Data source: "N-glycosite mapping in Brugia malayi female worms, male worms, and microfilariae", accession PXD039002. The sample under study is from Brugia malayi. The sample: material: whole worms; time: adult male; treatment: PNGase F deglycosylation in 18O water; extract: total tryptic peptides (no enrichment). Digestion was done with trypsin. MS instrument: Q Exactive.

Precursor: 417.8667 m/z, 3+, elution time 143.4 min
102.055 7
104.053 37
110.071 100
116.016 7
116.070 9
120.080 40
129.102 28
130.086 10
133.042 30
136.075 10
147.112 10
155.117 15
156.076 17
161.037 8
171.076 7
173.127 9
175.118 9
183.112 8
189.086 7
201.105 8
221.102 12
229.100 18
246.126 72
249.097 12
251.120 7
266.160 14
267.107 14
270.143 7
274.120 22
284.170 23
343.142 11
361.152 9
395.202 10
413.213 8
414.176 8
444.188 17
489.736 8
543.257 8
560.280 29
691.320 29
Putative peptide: C(+57.02)LSTVMFEHK
Confidence: almost certain, 99%
Error: -0.4 ppm
Bonds covered: 7 of 9
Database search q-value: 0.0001
From protein: Bm3368, isoform a (Bm3368, A0A0J9XWM0)
Position in protein: 774-783
Protein's organism: Brugia malayi
Precursor neutral mass: 1250.578 Da
Order not fixed by the main ion series: C1-L2, T4-V5
Fragment ions: y1 147.11, y2 284.17, y3 413.21, y4 560.28, y5 691.32, y8^2 489.74, b2 274.12, b3 361.15, y1-18 129.10, y1-17 130.09, y2-18 266.16, y3-18 395.20, b3-18 343.14, b4-18 444.19, b5-18 543.26, a1 133.04, a2 246.13, int(ST-18) 171.08, int(ST) 189.09, int(EH-18) 249.10, int(EH) 267.11, int(FEH) 414.18, immonium E 102.06, immonium M 104.05, immonium H 110.07, immonium F 120.08